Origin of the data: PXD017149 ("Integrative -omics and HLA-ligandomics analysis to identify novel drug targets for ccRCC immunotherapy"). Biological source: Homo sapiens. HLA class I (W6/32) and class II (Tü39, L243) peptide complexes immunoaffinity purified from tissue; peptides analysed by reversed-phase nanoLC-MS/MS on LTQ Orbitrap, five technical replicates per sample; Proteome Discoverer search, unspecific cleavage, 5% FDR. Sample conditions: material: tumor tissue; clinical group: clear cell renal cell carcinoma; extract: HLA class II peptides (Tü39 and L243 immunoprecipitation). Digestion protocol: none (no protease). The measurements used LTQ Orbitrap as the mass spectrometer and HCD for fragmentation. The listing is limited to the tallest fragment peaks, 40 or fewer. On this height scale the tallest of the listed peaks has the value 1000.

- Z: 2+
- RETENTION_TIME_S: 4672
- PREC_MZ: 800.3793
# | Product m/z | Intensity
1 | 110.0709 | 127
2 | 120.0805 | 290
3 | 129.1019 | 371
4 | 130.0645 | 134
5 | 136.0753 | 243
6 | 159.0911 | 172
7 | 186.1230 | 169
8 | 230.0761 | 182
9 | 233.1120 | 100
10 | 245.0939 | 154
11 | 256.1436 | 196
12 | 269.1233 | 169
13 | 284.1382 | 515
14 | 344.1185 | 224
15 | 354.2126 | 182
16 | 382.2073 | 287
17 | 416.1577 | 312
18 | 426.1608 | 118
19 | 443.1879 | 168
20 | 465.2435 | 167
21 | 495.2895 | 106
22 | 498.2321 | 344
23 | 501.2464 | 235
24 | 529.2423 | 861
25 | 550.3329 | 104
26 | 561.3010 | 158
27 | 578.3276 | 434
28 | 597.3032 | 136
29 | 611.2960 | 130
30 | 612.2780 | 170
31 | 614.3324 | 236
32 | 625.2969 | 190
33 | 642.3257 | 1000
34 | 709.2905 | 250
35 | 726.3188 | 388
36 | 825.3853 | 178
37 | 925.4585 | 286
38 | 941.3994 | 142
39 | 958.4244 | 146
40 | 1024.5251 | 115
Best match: M[+15.9949]PGNIIPWVDNNVD
How sure: 95%
PTMs: oxidation on M1; Share of listed intensity explained: 65%; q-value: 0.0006
Matched peaks:
ion	m/z
immonium W	159.0911
y_2	233.1120
b_2	245.0939
internal PGN	269.1233
internal DNN	344.1185
internal PGNI	382.2073
b_4	416.1577
y_4-H2O	443.1879
b_5-CH4SO	465.2435
internal PGNII	495.2895
internal PWVD	498.2321
a_5	501.2464
b_5	529.2423
b_6-CH4SO	578.3276
internal PWVDN	612.2780
a_6	614.3324
b_6-NH3	625.2969
b_6	642.3257
internal PWVDNN	726.3188
b_8	925.4585
y_8-NH3	941.3994
y_8	958.4244
b_9	1024.5251